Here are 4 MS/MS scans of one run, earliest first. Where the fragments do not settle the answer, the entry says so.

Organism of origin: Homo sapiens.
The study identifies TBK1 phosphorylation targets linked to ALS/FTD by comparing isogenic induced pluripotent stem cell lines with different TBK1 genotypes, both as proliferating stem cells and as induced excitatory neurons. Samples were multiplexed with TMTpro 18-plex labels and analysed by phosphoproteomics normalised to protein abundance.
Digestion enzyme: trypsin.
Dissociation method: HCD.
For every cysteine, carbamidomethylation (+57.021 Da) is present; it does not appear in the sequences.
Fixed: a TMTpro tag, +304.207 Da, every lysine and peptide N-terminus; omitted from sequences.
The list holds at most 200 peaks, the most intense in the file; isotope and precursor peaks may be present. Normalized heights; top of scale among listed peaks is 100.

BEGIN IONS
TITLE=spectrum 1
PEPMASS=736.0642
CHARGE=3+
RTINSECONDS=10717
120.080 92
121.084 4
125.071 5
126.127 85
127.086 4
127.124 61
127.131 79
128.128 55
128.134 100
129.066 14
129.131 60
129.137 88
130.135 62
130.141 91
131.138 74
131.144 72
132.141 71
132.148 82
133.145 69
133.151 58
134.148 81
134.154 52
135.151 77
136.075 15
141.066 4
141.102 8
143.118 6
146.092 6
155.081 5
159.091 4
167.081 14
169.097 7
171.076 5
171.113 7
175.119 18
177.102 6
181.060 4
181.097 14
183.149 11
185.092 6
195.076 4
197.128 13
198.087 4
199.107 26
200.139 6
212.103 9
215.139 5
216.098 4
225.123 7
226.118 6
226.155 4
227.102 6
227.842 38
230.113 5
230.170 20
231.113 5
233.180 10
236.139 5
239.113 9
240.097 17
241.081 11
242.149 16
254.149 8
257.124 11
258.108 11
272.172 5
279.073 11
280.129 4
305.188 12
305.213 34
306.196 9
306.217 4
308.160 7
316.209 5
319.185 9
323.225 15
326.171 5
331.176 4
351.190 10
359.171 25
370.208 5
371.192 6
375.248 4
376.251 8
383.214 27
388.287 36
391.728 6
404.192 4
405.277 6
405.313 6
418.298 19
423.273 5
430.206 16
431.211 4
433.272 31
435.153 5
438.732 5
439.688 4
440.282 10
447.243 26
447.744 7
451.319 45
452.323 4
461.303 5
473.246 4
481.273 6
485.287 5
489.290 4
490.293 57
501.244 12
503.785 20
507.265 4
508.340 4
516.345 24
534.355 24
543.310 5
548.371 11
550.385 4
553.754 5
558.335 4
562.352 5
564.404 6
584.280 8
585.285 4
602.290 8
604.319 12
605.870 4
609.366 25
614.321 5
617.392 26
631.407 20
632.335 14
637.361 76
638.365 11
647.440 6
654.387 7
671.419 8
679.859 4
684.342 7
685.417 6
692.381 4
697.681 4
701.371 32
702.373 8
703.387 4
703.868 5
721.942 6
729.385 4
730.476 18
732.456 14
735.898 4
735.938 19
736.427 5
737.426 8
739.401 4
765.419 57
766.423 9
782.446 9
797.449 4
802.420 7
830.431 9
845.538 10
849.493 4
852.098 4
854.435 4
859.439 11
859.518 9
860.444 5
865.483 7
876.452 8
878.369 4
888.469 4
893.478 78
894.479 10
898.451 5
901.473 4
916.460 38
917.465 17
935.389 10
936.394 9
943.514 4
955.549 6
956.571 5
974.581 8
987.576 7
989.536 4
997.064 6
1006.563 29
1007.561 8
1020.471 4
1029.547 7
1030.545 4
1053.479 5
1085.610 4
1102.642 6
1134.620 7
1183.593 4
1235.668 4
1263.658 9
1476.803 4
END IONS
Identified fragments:
m/z 729.385: y3 +KT(ph)P
m/z 830.431: y4 +T
m/z 943.514: y5 +L
m/z 433.272: b1 +Q
m/z 490.293: b2 +G
m/z 637.361: b3 +F
m/z 765.419: b4 +Q
m/z 893.478: b5 +Q
m/z 1006.563: b6 +L
m/z 1134.620: b7 +Q
m/z 1263.658: b8 +E
m/z 955.549: b11(2+) +LTK
m/z 199.107: y2-H3PO4
m/z 279.073: y2-H2O
m/z 631.407: y3-H3PO4
m/z 316.209: y3-H3PO4(2+)
m/z 732.456: y4-H3PO4
m/z 845.538: y5-H3PO4
m/z 423.273: y5-H3PO4(2+)
m/z 974.581: y6-H3PO4
m/z 1102.642: y7-H3PO4
m/z 1183.593: y7-NH3
m/z 876.452: b5-NH3
m/z 989.536: b6-NH3
m/z 997.064: b12-H3PO4(2+)
m/z 405.277: a1
m/z 609.366: a3
m/z 737.426: a4
m/z 865.483: a5
m/z 1235.668: a8
m/z 370.208: internal-QQL
m/z 371.192: internal-LQE
m/z 404.192: internal-FQQ
m/z 647.440: internal-LTK
m/z 120.080: Imm-F
m/z 305.213: tag ion
m/z 126.127: reporter
m/z 127.124: reporter
m/z 127.131: reporter
m/z 128.128: reporter
m/z 128.134: reporter
m/z 129.131: reporter
m/z 129.137: reporter
m/z 130.135: reporter
m/z 130.141: reporter
m/z 131.138: reporter
m/z 131.144: reporter
m/z 132.141: reporter
m/z 132.148: reporter
m/z 133.145: reporter
m/z 133.151: reporter
m/z 134.148: reporter
m/z 134.154: reporter
m/z 135.151: reporter
m/z 121.084: Imm-F isotope
m/z 306.217: tag ion isotope
m/z 638.365: b3 isotope
m/z 766.423: b4 isotope
m/z 894.479: b5 isotope
m/z 1007.561: b6 isotope
Likeliest peptide: QGFQQLQELTKT(ph)P - 99%

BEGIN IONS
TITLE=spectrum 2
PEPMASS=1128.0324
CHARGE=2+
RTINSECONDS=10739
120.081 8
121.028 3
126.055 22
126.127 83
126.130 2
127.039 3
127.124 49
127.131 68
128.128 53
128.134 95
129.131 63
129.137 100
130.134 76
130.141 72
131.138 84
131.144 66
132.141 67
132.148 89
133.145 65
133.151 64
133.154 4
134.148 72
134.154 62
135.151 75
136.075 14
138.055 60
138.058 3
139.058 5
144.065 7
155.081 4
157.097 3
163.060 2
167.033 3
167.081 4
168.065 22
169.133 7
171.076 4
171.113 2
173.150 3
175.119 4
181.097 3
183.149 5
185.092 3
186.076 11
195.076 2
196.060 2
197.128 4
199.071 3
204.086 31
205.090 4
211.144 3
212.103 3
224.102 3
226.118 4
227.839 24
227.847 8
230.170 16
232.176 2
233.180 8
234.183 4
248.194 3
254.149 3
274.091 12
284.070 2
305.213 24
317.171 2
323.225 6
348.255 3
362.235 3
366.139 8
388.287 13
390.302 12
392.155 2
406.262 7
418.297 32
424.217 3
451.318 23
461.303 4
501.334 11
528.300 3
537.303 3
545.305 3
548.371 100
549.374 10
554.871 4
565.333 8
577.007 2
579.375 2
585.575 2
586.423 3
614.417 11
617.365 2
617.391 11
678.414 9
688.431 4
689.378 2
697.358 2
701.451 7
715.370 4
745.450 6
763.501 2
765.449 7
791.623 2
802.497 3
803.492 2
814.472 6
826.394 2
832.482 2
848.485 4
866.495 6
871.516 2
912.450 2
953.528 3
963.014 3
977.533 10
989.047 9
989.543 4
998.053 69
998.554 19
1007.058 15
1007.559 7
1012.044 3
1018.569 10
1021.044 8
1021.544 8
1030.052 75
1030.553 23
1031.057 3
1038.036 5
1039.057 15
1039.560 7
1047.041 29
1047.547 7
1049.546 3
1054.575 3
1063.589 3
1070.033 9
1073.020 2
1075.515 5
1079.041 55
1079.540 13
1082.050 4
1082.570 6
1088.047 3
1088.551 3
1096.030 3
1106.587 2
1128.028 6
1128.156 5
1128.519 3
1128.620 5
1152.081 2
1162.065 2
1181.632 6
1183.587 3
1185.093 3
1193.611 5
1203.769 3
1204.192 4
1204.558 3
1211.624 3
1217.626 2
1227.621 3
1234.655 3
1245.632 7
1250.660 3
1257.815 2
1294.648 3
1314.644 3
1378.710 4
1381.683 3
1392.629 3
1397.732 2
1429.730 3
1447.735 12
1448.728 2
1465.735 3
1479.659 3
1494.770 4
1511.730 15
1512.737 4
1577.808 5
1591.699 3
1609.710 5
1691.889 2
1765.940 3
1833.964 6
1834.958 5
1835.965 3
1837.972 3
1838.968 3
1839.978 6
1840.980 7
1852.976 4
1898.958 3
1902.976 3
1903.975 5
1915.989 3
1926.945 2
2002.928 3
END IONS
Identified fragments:
m/z 451.318: y1 +K
m/z 548.371: y2 +P
m/z 715.370: y3 +S(ph)
m/z 418.297: b1 +L
m/z 565.333: b2 +M(ox)
m/z 678.414: b3 +L
m/z 765.449: b4 +S
m/z 866.495: b5 +T
m/z 953.528: b6 +S
m/z 1082.570: b7 +E
m/z 1245.632: b8 +Y
m/z 617.391: y3-H3PO4
m/z 697.358: y3-H2O
m/z 745.450: y4-H3PO4
m/z 826.394: y4-NH3
m/z 912.450: y5-H3PO4
m/z 1075.515: y6-H3PO4
m/z 1204.558: y7-H3PO4
m/z 1392.629: y9-H3PO4
m/z 1479.659: y10-H3PO4
m/z 501.334: b2-CH4SO
m/z 614.417: b3-CH4SO
m/z 701.451: b4-CH4SO
m/z 802.497: b5-CH4SO
m/z 848.485: b5-H2O
m/z 1018.569: b7-CH4SO
m/z 1181.632: b8-CH4SO
m/z 1227.621: b8-H2O
m/z 1314.644: b9-H3PO4
m/z 1609.710: b11-H3PO4
m/z 390.302: a1
m/z 1054.575: a7
m/z 1079.041: parent-H3PO4(2+)
m/z 1096.030: parent-CH4SO(2+)
m/z 1128.028: parent(2+)
m/z 136.075: Imm-Y
m/z 305.213: tag ion
m/z 126.127: reporter
m/z 126.130: reporter
m/z 127.124: reporter
m/z 127.131: reporter
m/z 128.128: reporter
m/z 128.134: reporter
m/z 129.131: reporter
m/z 129.137: reporter
m/z 130.134: reporter
m/z 130.141: reporter
m/z 131.138: reporter
m/z 131.144: reporter
m/z 132.141: reporter
m/z 132.148: reporter
m/z 133.145: reporter
m/z 133.151: reporter
m/z 133.154: reporter
m/z 134.148: reporter
m/z 134.154: reporter
m/z 135.151: reporter
m/z 549.374: y2 isotope
m/z 1079.540: parent-H3PO4(2+) isotope
Likeliest peptide: LM(ox)LSTSEYS(ph)QS(ph)PK - 98%

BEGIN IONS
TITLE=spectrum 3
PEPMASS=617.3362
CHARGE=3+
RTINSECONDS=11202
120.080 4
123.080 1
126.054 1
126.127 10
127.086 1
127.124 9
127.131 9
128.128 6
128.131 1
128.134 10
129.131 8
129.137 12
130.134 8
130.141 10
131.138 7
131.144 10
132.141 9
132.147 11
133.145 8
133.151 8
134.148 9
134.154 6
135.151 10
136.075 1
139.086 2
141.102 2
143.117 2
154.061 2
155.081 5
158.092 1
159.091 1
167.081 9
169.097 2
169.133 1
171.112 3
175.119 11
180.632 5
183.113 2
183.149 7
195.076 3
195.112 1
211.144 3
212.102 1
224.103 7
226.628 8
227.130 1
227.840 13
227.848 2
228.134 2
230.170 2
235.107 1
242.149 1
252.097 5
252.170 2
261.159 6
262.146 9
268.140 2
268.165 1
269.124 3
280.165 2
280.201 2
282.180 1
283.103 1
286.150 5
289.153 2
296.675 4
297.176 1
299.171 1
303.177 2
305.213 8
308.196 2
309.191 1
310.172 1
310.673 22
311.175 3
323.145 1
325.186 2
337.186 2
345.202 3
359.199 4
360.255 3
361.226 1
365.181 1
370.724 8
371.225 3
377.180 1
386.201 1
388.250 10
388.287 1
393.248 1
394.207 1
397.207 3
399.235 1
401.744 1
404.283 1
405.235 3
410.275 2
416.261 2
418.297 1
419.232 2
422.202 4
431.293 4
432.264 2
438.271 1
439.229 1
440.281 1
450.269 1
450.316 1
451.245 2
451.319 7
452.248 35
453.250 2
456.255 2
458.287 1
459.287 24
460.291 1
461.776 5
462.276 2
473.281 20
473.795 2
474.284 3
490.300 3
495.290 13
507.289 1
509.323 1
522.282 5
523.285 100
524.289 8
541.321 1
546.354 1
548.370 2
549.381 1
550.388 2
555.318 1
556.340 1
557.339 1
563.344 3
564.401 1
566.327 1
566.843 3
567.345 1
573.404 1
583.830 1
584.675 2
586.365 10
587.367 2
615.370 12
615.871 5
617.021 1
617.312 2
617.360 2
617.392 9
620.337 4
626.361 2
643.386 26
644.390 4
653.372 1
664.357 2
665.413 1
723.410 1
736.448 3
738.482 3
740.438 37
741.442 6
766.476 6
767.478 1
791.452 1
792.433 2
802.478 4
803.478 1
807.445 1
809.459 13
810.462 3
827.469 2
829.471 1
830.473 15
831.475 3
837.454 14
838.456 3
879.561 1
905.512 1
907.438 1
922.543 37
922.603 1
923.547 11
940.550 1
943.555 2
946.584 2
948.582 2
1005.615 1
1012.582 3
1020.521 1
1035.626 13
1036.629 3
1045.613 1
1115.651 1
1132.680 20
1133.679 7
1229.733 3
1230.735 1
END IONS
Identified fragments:
m/z 175.119: y1 +R
m/z 303.177: y2 +Q
m/z 416.261: y3 +L
m/z 473.281: y4 +G
m/z 586.365: y5 +L
m/z 643.386: y6 +G
m/z 740.438: y7 +P
m/z 370.724: y7(2+)
m/z 907.438: y8 +S(ph)
m/z 1020.521: y9 +L
m/z 664.357: y12(2+) +PPL
m/z 452.248: b1 +M(ox)
m/z 523.285: b2 +A
m/z 620.337: b3 +P
m/z 830.473: b5 +PL
m/z 943.555: b6 +L
m/z 158.092: y1-NH3
m/z 286.150: y2-NH3
m/z 399.235: y3-NH3
m/z 456.255: y4-NH3
m/z 626.361: y6-NH3
m/z 723.410: y7-NH3
m/z 809.459: y8-H3PO4
m/z 405.235: y8-H3PO4(2+)
m/z 922.543: y9-H3PO4
m/z 461.776: y9-H3PO4(2+)
m/z 1035.626: y10-H3PO4
m/z 1132.680: y11-H3PO4
m/z 566.843: y11-H3PO4(2+)
m/z 1229.733: y12-H3PO4
m/z 615.370: y12-H3PO4(2+)
m/z 459.287: b2-CH4SO
m/z 556.340: b3-CH4SO
m/z 766.476: b5-CH4SO
m/z 879.561: b6-CH4SO
m/z 1012.582: b7-H3PO4
m/z 495.290: a2
m/z 802.478: a5
m/z 584.675: parent-H3PO4(3+)
m/z 127.086: internal-PG-CO
m/z 141.102: internal-AP-CO
m/z 143.117: internal-GL-CO
m/z 155.081: internal-PG
m/z 169.097: internal-AP
m/z 171.112: internal-GL
m/z 183.149: internal-PL-CO
m/z 195.112: internal-PP
m/z 211.144: internal-PL
m/z 228.134: internal-GLG
m/z 242.149: internal-LQ
m/z 268.165: internal-PGL
m/z 299.171: internal-GLQ
m/z 308.196: internal-PPL
m/z 325.186: internal-PGLG
m/z 438.271: internal-PGLGL
m/z 566.327: internal-PGLGLQ
m/z 305.213: tag ion
m/z 126.127: reporter
m/z 127.124: reporter
m/z 127.131: reporter
m/z 128.128: reporter
m/z 128.131: reporter
m/z 128.134: reporter
m/z 129.131: reporter
m/z 129.137: reporter
m/z 130.134: reporter
m/z 130.141: reporter
m/z 131.138: reporter
m/z 131.144: reporter
m/z 132.141: reporter
m/z 132.147: reporter
m/z 133.145: reporter
m/z 133.151: reporter
m/z 134.148: reporter
m/z 134.154: reporter
m/z 135.151: reporter
m/z 371.225: y7(2+) isotope
m/z 453.250: b1 isotope
m/z 460.291: b2-CH4SO isotope
m/z 462.276: y9-H3PO4(2+) isotope
m/z 474.284: y4 isotope
m/z 524.289: b2 isotope
m/z 567.345: y11-H3PO4(2+) isotope
m/z 587.367: y5 isotope
m/z 615.871: y12-H3PO4(2+) isotope
m/z 644.390: y6 isotope
m/z 741.442: y7 isotope
m/z 767.478: b5-CH4SO isotope
m/z 803.478: a5 isotope
m/z 810.462: y8-H3PO4 isotope
m/z 831.475: b5 isotope
m/z 923.547: y9-H3PO4 isotope
m/z 1036.629: y10-H3PO4 isotope
m/z 1133.679: y11-H3PO4 isotope
m/z 1230.735: y12-H3PO4 isotope
Likeliest peptide: M(ox)APPLLS(ph)PGLGLQR - 99%

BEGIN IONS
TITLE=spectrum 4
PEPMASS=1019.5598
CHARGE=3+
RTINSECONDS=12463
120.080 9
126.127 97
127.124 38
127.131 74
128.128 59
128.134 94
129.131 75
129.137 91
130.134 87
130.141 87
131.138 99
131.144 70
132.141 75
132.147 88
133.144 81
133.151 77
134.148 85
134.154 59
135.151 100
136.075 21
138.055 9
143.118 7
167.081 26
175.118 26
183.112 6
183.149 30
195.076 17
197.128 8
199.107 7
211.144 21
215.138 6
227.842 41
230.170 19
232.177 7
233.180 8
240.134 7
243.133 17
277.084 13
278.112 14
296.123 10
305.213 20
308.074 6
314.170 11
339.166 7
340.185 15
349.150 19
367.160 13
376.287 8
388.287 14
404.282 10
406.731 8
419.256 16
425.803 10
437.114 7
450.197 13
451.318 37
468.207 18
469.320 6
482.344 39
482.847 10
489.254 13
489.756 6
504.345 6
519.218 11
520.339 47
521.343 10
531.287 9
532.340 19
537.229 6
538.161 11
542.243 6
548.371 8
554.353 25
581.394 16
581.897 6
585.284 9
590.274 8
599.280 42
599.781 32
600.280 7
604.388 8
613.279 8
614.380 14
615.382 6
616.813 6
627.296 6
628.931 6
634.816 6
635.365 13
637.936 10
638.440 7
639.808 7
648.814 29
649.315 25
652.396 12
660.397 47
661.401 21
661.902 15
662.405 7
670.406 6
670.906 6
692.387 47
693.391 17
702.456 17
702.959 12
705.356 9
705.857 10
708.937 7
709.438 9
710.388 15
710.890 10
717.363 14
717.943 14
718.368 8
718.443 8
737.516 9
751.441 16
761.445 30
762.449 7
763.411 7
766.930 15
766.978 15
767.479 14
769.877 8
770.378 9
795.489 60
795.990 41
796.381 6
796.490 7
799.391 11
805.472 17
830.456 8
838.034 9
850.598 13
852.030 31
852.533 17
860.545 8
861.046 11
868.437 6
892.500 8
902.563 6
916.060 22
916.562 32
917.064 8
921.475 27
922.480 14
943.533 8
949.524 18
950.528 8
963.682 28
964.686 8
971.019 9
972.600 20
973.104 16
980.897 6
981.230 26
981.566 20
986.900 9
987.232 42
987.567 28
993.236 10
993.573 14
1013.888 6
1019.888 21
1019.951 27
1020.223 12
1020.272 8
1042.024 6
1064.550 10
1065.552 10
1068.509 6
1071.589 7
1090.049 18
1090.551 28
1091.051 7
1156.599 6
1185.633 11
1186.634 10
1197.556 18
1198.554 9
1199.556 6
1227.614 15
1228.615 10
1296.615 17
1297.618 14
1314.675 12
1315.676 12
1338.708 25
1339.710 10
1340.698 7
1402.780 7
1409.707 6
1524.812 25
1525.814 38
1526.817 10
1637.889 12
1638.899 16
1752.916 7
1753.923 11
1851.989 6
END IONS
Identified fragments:
m/z 175.118: y1 +R
m/z 531.287: y4 +QID
m/z 717.363: y5 +W
m/z 830.456: y6 +L
m/z 943.533: y7 +L
m/z 1071.589: y8 +Q
m/z 1185.633: y9 +N
m/z 1314.675: y10 +E
m/z 1524.812: y12 +PI
m/z 1637.889: y13 +L
m/z 1752.916: y14 +D
m/z 1851.989: y15 +V
m/z 404.282: b1 +V
m/z 469.320: b3(2+) +KT
m/z 710.388: b7(2+)
m/z 766.930: b8(2+) +L
m/z 554.353: b5-H3PO4(2+)
m/z 717.943: b8-H3PO4(2+)
m/z 376.287: a1
m/z 986.900: parent-H3PO4(3+)
m/z 1013.888: parent-NH3(3+)
m/z 305.213: tag ion
m/z 126.127: reporter
m/z 127.124: reporter
m/z 127.131: reporter
m/z 128.128: reporter
m/z 128.134: reporter
m/z 129.131: reporter
m/z 129.137: reporter
m/z 130.134: reporter
m/z 130.141: reporter
m/z 131.138: reporter
m/z 131.144: reporter
m/z 132.141: reporter
m/z 132.147: reporter
m/z 133.144: reporter
m/z 133.151: reporter
m/z 134.148: reporter
m/z 134.154: reporter
m/z 135.151: reporter
m/z 710.890: b7(2+) isotope
m/z 718.368: y5 isotope
m/z 718.443: b8-H3PO4(2+) isotope
m/z 1186.634: y9 isotope
m/z 1315.676: y10 isotope
m/z 1525.814: y12 isotope
m/z 1526.817: y12 2nd isotope
m/z 1638.899: y13 isotope
m/z 1753.923: y14 isotope
Likeliest peptide: VKTS(ph)TVDLPIENQLLWQIDR - 45% / VKTST(ph)VDLPIENQLLWQIDR - 35% / VKT(ph)STVDLPIENQLLWQIDR - 10%